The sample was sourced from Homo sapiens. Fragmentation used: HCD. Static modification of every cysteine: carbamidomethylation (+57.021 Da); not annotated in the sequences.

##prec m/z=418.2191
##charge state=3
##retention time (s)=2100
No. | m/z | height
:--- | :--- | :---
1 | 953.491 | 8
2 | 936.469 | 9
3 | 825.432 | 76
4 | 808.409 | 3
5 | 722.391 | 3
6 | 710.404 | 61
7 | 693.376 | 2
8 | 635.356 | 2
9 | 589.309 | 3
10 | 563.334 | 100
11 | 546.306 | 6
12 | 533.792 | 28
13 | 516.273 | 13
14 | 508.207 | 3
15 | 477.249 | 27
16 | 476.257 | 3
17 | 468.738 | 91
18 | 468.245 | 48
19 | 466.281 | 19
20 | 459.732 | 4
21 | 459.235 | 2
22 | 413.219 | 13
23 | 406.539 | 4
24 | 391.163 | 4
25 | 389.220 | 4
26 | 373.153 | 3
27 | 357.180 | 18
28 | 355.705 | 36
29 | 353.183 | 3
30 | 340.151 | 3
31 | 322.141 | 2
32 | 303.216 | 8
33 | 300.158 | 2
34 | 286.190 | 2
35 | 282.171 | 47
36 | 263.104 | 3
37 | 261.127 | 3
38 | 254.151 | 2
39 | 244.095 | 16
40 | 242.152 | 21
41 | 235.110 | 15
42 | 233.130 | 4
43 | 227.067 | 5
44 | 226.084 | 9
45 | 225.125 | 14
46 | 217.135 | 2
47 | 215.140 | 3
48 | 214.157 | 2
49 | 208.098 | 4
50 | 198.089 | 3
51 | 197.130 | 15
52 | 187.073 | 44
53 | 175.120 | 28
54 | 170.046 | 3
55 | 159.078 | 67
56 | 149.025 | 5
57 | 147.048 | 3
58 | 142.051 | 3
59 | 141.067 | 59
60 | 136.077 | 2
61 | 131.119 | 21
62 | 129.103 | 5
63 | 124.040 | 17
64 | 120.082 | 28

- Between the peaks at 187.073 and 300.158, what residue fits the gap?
  The interval measures 113.085 and matches leucine or isoleucine (L/I), residue mass 113.084.

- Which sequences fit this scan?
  {"GELQDFPYKR": "99%"}

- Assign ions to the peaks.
  563.334 (y4); 468.738 (y7-NH3²⁺); 825.432 (y6); 159.078 (a2); 710.404 (y5); 468.245 (y7-H2O²⁺); 282.171 (y4²⁺); 187.073 (b2); 355.705 (y5²⁺); 120.082 (Imm-F); 175.120 (y1); 533.792 (y8²⁺); 477.249 (y7²⁺); 242.152 (LQ internal); 466.281 (y3); 357.180 (LQD internal); 244.095 (QD internal); 235.110 (DF-CO internal); 413.219 (y6²⁺); 936.469 (y7-NH3); 953.491 (y7); 303.216 (y2); 546.306 (y4-NH3); 389.220 (PYK internal); 233.130 (PY-CO internal); 391.163 (QDF internal); 261.127 (PY internal); 808.409 (y6-NH3); 263.104 (DF internal); 589.309 (y9-H2O²⁺); 693.376 (y5-NH3); 136.077 (Imm-Y); 300.158 (b3); 286.190 (y2-NH3); 214.157 (LQ-CO internal)

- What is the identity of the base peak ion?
  The m/z 563.334 peak is y4, meaning the last 4 residues (PYKR), charge 1+.

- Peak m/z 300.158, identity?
  For m/z 300.158, the assignment is b3: the first 3 residues (GEL), charge 1+.

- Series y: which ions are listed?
  y1, y2, y3, y4, y5, y6, y7 and y8.

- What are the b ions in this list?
  b2 and b3.